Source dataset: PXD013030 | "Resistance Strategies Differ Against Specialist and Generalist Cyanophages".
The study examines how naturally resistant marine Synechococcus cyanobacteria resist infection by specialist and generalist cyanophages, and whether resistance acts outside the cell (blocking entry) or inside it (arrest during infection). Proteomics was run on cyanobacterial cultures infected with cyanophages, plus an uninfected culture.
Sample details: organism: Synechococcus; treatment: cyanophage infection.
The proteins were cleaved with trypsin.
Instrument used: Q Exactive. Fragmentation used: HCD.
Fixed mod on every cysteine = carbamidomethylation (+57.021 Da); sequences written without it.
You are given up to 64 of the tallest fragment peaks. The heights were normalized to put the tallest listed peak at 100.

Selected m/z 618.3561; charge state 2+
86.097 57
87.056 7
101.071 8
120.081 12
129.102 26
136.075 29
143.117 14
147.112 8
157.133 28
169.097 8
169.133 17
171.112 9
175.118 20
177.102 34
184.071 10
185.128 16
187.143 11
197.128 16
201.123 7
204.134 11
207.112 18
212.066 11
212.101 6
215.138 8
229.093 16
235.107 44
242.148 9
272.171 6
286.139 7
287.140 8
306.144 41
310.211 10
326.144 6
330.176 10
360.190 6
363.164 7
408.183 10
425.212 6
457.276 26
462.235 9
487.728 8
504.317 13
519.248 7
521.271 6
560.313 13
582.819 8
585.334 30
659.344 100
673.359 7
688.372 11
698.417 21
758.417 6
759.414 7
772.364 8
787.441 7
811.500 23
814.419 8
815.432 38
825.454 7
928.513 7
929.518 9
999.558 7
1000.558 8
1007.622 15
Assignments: 147.11 is y1 +K | 204.13 is y2 +G | 457.28 is y5 +PGV | 585.33 is y7 +GA | 698.42 is y8 +I | 811.50 is y9 +L | 1007.62 is y11 +PV | 504.32 is y11++ | 229.09 is b2 +NN | 326.14 is b3 +P | 425.21 is b4 +V | 129.10 is y1-H2O | 212.07 is b2-NH3 | 408.18 is b4-NH3 | 521.27 is b5-NH3 | 87.06 is a1 | 242.15 is IGA internal | 310.21 is PVL internal | 86.10 is imm. L/I
Peptide call: NNPVLIGAPGVGK (confidence 0.99)
Elemental formula: C55H94N16O16
Calculated mass: 1234.7034 Da
Precursor error: -4.6 ppm
Measured neutral mass: 1234.698 Da